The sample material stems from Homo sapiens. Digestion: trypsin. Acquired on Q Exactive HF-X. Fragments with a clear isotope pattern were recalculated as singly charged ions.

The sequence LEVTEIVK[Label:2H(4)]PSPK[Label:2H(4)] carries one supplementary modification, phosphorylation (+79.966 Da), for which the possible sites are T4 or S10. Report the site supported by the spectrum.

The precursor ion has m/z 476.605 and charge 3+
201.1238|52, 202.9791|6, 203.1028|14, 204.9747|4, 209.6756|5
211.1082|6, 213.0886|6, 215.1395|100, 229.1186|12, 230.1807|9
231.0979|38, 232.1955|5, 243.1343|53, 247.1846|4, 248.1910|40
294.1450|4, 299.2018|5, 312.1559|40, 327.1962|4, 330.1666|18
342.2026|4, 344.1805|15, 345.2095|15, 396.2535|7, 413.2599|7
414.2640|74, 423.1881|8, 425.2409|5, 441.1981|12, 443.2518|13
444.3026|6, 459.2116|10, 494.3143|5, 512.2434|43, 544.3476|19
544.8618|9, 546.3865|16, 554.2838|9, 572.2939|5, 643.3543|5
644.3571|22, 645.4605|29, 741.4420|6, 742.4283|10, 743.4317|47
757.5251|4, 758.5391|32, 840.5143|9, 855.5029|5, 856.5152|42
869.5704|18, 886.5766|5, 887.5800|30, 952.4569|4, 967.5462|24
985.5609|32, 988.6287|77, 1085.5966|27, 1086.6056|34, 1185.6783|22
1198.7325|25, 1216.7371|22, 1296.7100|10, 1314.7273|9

Localization to S10 is in line with y4 at 512.2434, y6 at 743.4317 and y7 at 856.5152; localization to T4 is not. The site is S10, and the peptide is written LEVTEIVK[Label:2H(4)]PS[Phospho]PK[Label:2H(4)].

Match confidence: 99%
Fragment matches:
| m/z | ion |
|---|---|
| 201.1238 | internal VT |
| 203.1028 | internal TE-CO |
| 211.1082 | internal EV-H2O |
| 213.0886 | internal TE-H2O |
| 215.1395 | a2 |
| 229.1186 | internal EV |
| 230.1807 | y2-H2O |
| 231.0979 | internal TE |
| 232.1955 | internal VK[Label:2H(4)] |
| 243.1343 | b2 |
| 248.1910 | y2 |
| 312.1559 | internal EVT-H2O |
| 330.1666 | internal EVT |
| 342.2026 | b3 |
| 344.1805 | internal TEI |
| 414.2640 | y4-H3PO4 |
| 425.2409 | b4-H2O |
| 443.2518 | b4 |
| 459.2116 | internal EVTE |
| 512.2434 | y4 |
| 544.3476 | y10-H3PO4²⁺ |
| 546.3865 | y5-H3PO4 |
| 554.2838 | b5-H2O |
| 572.2939 | b5 |
| 644.3571 | y5 |
| 645.4605 | y6-H3PO4 |
| 743.4317 | y6 |
| 758.5391 | y7-H3PO4 |
| 856.5152 | y7 |
| 887.5800 | y8-H3PO4 |
| 967.5462 | y8-H2O |
| 985.5609 | y8 |
| 988.6287 | y9-H3PO4 |
| 1086.6056 | y9 |
| 1185.6783 | y10 |
| 1216.7371 | y11-H3PO4 |
| 1296.7100 | y11-H2O |
| 1314.7273 | y11 |